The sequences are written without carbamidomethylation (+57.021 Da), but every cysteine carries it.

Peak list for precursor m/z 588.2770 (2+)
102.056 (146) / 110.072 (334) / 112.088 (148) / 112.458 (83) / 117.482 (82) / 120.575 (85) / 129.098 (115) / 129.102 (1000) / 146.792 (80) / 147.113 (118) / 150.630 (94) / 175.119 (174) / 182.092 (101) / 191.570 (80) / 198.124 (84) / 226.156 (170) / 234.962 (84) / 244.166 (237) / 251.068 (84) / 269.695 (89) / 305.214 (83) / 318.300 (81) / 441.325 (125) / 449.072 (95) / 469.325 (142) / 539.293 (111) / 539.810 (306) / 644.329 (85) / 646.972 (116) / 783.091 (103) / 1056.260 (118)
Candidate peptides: unidentified

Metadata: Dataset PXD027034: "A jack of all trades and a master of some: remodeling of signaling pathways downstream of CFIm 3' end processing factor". Sampled organism(s): Homo sapiens. Sample details: material: cultured cells (cell line). Instrument for these spectra: Q Exactive HF.